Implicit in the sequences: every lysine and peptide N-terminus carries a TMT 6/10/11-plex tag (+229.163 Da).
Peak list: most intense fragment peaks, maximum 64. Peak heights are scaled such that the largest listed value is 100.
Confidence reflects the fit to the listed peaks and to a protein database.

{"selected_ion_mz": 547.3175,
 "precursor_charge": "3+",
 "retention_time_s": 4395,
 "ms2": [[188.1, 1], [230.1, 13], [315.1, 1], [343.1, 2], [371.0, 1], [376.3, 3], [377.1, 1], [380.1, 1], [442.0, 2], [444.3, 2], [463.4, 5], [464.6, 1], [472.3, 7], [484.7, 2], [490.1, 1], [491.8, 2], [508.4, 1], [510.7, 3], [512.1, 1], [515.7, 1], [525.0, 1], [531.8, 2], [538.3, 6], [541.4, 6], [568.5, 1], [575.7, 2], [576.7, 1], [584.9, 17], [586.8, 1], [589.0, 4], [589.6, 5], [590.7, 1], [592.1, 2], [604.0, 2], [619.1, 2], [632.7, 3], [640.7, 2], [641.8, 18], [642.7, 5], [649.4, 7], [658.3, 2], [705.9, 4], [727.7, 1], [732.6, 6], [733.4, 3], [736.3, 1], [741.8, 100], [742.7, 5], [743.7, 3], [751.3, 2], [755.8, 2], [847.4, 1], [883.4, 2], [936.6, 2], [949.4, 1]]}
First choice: unknown
Precursor neutral mass: 1638.931 Da

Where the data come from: The sample under study is from Homo sapiens. Biotin-labelled nuclear lysates enriched on streptavidin beads, on-bead LysC/trypsin digestion, TMT labelling, pooling, basic reversed-phase fractionation into 24 fractions; nanoLC on Accucore C18, Orbitrap Fusion with SPS-MS3 TMT quantification. Experimental condition: material: nuclear lysate; extract: streptavidin enrichment of biotin-tagged chromatin proteins. The proteins were cleaved with trypsin. Fragmentation: CID; instrument: LTQ Orbitrap. Fragment m/z values are accurate only to about 0.5.